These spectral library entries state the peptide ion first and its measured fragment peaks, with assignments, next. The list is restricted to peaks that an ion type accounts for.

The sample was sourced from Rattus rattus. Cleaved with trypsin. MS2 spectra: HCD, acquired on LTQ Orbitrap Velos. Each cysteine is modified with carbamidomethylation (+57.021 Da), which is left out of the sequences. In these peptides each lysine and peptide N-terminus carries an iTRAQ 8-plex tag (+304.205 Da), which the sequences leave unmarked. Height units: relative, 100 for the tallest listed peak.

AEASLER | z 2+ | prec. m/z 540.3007
102.055 25 (imm(E));
112.087 18 (imm(R-NH3));
158.092 35 (y(1)-NH3);
175.119 100 (y(1));
287.134 13 (y(2)-NH3);
376.247 34 (b(1));
505.290 22 (b(2));
575.316 11 (y(5));
576.327 9 (b(3))
Confidence in the match: confident

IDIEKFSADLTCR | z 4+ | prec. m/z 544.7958
102.054 13 (imm(E));
175.118 17 (y(1));
201.122 15 (int(DI-CO));
229.117 6 (int(DI));
305.207 25 (tag ion);
318.123 9 (y(2)-NH3);
418.291 22 (b(1));
436.195 24 (y(3));
531.264 8 (y(4)-H2O);
533.316 100 (b(2));
549.277 46 (y(4));
562.337 8 (int(EK));
604.370 34 (b(5)²⁺);
646.402 29 (b(3));
664.304 38 (y(5));
735.341 26 (y(6));
822.370 27 (y(7));
969.443 20 (y(8))
Confidence in the match: fairly confident

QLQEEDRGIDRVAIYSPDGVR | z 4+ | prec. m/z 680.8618
112.087 5 (imm(R-NH3));
136.076 13 (imm(Y));
158.093 10 (y(1)-NH3);
175.119 35 (y(1));
272.149 6 (y(5)²⁺);
331.210 100 (y(3));
433.270 34 (b(1));
543.288 15 (y(5));
546.356 11 (b(2));
548.957 6 (b(11)³⁺);
558.642 13 (y(15)³⁺);
596.986 9 (y(16)³⁺);
616.843 17 (y(11)²⁺);
630.323 14 (y(6));
639.999 7 (y(17)³⁺);
726.718 5 (b(16)³⁺);
744.884 13 (b(10)²⁺);
759.410 7 (y(14)²⁺);
793.387 18 (y(7));
797.415 25 (b(18)³⁺);
803.454 6 (b(4));
814.421 11 (b(11)-NH3²⁺);
816.422 11 (b(19)³⁺);
863.955 8 (b(12)-NH3²⁺);
899.480 14 (b(13)-NH3²⁺);
906.469 8 (y(8));
932.503 5 (b(5));
977.507 8 (y(9));
1047.526 6 (b(6));
1076.584 6 (y(10))
Confidence in the match: confident

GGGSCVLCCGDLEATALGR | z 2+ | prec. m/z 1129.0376
112.087 17 (imm(R-NH3));
133.043 78 (imm(C(cam)));
158.092 66 (y(1)-NH3);
175.119 75 (y(1));
215.113 51 (y(2)-NH3);
232.140 22 (y(2));
328.196 21 (y(3)-NH3);
333.085 100 (int(CGD));
362.230 59 (b(1));
378.091 17 (int(CCG));
416.259 21 (y(4));
419.253 26 (b(2));
476.270 31 (b(3));
493.116 43 (int(CCGD));
535.308 19 (a(4));
563.306 21 (b(4));
588.349 19 (y(6));
695.340 31 (a(5));
723.336 32 (b(5))
Confidence in the match: confident

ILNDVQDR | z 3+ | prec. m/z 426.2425
112.087 9 (imm(R-NH3));
158.092 25 (y(1)-NH3);
175.119 91 (y(1));
228.134 11 (int(LN));
230.077 16 (int(ND));
244.092 7 (int(QD));
273.120 11 (y(2)-NH3);
290.146 13 (y(2));
305.209 31 (tag ion);
329.146 8 (int(NDV));
343.162 9 (int(LND));
390.299 24 (a(1));
400.194 7 (y(3)-H2O);
401.178 22 (y(3)-NH3);
418.205 47 (y(3));
418.294 100 (b(1));
517.273 54 (y(4));
531.376 10 (b(2));
632.301 22 (y(5));
729.317 13 (y(6)-NH3);
746.342 20 (y(6));
760.446 8 (b(4))
Confidence in the match: confident